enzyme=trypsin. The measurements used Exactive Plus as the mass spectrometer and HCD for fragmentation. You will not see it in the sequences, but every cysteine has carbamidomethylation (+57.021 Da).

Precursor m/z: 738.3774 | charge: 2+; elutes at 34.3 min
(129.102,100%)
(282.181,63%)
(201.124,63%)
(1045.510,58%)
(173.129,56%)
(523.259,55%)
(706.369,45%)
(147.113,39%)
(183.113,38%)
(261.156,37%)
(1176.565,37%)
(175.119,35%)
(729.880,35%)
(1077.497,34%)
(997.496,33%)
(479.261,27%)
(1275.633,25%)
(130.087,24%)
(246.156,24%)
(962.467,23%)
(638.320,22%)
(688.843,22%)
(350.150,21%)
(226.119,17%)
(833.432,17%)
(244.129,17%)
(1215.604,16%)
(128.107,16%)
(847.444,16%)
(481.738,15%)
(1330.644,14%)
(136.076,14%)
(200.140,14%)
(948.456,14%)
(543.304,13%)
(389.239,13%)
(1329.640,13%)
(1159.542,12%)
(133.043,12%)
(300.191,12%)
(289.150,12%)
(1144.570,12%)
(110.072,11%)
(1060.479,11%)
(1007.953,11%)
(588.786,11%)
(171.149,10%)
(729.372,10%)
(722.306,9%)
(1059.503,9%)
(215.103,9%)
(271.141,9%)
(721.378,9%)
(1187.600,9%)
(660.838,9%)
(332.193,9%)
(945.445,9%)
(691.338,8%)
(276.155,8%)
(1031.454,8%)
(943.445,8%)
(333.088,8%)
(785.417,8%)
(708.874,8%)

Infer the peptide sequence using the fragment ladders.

The precursor m/z of 738.3774 at charge 2+ translates to a neutral mass of 1474.740 Da.

For the y series, read from the C-terminus and start from water plus a proton (19.018):
y1 147.113: +128.095 = K
y2 261.156: +114.043 = N
y3 332.193: +71.037 = A
y4 479.261: +147.068 = F
y6 691.338: +212.077 = a gap that could be D + P
y7 847.444: +156.106 = R
y8 962.467: +115.023 = D
y9 1077.497: +115.030 = D
y10 1176.565: +99.068 = V
y11 1275.633: +99.068 = V
From the end of the y ladder to the whole peptide (MH+): 200.11 = a gap that could be L/I + S, or T + V

We read the b series from the N-terminus, starting from a proton (1.007):
b2 201.124: +200.117 = a gap that could be L/I + S, or T + V
b3 300.191: +99.067 = V
b? 785.417: +485.226 = unidentified residues
b? 997.496: +212.079 = a gap that could be D + P
b? 1144.570: +147.074 = F
b? 1215.604: +71.034 = A
b? 1329.640: +114.036 = N
The whole peptide (MH+ - H2O) lies 128.10 above the last b ion, matching K

Sequence with mass gaps: [gap 200.117]VVDDR[gap 212.079]FANK.

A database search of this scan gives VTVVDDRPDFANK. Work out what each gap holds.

The gap of 200.117 is VT, calculated 200.116.
The gap of 212.079 is PD, calculated 212.080.
Its calculated mass is 1474.742 Da, and the precursor gives 1474.740.

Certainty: high, 99%
Assignments: 147.113 = y1, 261.156 = y2, 332.193 = y3, 479.261 = y4, 691.338 = y6, 847.444 = y7, 962.467 = y8, 481.738 = y8^2+, 1077.497 = y9, 1176.565 = y10, 588.786 = y10^2+, 1275.633 = y11, 638.320 = y11^2+, 688.843 = y12^2+, 201.124 = b2, 300.191 = b3, 785.417 = b7, 997.496 = b9, 1144.570 = b10, 1215.604 = b11, 1329.640 = b12, 129.102 = y1-H2O, 130.087 = y1-NH3, 244.129 = y2-NH3, 945.445 = y8-NH3, 1060.479 = y9-NH3, 1159.542 = y10-NH3, 183.113 = b2-H2O, 282.181 = b3-H2O, 173.129 = a2, 1187.600 = a11, 729.372 = prec-H2O^2+, 215.103 = int(VD), 1330.644 = b12 13C